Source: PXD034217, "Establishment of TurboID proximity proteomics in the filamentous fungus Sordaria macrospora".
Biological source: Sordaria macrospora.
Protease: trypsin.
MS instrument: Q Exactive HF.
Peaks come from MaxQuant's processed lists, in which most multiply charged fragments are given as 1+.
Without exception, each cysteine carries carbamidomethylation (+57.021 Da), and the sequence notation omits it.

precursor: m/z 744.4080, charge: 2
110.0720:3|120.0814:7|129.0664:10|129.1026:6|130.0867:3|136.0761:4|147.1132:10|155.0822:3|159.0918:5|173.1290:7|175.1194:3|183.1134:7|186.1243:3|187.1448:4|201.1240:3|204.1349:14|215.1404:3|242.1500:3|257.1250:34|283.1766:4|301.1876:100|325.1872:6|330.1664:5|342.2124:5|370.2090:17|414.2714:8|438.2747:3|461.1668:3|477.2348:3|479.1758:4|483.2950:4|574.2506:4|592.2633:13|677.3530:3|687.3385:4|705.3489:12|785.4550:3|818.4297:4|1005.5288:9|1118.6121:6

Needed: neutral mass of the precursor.
1486.801 Da = 2 × (m/z − 1.00728).

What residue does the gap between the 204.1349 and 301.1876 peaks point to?
The two peaks differ by 97.0527; this matches proline (P), residue mass 97.0528.

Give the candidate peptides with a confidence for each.
GAQLIDFSELIPGK
Match confidence: 0.99

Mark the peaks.
120.0814 is immonium F, 129.0664 is b2, 129.1026 is y1-H2O, 130.0867 is y1-NH3, 147.1132 is y1, 155.0822 is internal-PG, 186.1243 is y2-H2O, 204.1349 is y2, 242.1500 is internal-QL, 257.1250 is b3, 283.1766 is y3-H2O, 301.1876 is y3, 330.1664 is internal-SEL, 342.2124 is a4, 370.2090 is b4, 414.2714 is y4, 477.2348 is internal-FSEL, 479.1758 is internal-DFSE, 483.2950 is b5, 1005.5288 is y9, 1118.6121 is y10

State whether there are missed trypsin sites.
Count: 0.